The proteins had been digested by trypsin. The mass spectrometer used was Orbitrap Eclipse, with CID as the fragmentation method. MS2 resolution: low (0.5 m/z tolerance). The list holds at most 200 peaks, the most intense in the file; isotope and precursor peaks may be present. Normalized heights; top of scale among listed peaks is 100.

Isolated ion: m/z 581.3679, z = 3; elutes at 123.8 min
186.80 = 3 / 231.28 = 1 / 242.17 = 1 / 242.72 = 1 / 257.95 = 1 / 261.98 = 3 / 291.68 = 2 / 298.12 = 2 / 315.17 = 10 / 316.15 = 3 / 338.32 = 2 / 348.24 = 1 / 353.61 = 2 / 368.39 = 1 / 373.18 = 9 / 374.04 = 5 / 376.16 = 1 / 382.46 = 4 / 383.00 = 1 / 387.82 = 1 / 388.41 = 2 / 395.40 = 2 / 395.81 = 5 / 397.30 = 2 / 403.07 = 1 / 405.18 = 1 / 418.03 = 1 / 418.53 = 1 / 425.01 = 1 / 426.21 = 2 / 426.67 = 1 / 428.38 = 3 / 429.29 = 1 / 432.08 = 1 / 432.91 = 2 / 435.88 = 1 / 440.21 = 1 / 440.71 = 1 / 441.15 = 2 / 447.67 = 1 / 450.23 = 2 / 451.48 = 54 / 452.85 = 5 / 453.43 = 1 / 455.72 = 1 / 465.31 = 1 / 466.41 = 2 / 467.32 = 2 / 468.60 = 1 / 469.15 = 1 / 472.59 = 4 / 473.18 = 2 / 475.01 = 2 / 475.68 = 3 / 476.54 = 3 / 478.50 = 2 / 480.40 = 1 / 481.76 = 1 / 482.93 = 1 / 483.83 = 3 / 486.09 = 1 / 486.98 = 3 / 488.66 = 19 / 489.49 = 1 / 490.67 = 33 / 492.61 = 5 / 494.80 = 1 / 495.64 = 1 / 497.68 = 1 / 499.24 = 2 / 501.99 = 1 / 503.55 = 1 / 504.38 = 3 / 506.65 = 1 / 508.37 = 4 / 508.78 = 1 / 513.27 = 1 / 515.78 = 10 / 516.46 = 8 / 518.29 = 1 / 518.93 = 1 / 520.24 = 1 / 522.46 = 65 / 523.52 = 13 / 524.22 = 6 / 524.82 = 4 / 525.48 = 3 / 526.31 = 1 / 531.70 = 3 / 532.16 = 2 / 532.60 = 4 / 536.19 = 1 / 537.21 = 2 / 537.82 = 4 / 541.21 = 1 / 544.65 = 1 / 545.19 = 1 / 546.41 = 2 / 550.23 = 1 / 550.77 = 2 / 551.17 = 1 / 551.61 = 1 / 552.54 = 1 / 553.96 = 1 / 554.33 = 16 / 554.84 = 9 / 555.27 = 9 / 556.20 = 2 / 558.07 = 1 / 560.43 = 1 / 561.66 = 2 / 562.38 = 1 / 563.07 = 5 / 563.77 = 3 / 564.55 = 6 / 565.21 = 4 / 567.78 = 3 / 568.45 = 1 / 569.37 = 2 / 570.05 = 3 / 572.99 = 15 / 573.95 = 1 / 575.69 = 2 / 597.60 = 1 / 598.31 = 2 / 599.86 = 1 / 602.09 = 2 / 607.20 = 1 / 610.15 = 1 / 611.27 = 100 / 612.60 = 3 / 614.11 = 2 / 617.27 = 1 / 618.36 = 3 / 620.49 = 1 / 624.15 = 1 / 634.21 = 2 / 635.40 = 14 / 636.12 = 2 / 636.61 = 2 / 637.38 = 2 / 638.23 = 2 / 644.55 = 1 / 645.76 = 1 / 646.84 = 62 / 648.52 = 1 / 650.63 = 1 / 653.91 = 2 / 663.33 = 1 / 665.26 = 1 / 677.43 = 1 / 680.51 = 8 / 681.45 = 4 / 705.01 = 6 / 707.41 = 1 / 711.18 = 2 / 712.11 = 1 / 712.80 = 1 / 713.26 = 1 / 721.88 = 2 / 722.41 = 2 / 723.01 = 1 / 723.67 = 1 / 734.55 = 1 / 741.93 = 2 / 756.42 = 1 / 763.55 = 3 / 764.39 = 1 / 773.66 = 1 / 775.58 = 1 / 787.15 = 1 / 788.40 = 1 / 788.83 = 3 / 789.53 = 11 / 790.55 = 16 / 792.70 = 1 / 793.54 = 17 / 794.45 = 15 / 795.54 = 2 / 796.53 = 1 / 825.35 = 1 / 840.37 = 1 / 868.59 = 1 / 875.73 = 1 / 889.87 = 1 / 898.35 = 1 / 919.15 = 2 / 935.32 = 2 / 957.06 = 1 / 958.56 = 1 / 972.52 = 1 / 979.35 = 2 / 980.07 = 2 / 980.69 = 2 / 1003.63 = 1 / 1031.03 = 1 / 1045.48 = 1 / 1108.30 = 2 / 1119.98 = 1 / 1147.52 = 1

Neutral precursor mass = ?
Neutral mass = 3 × (m/z − 1.00728) = 1741.082 Da.

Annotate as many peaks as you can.
382.46,y4²⁺
397.30,b4²⁺
451.48,y1
490.67,b5²⁺
504.38,y2-H2O
522.46,y2
523.52,y2 iso1
554.33,b6²⁺
611.27,b7²⁺
635.40,y3
646.84,b8²⁺
680.51,b3
681.45,b3 iso1
763.55,y4
764.39,y4 iso1
793.54,b4

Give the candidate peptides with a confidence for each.
[TMTpro]-YVILWQLAK[TMTpro], confident

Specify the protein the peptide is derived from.
Cohesin subunit SA-2 (Stag2, O35638), residues 739 to 747.

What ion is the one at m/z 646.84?
The peak at m/z 646.84 comes from b8²⁺, that is, the first 8 residues (YVILWQLA), charge 2+.

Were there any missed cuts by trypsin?
No missed sites.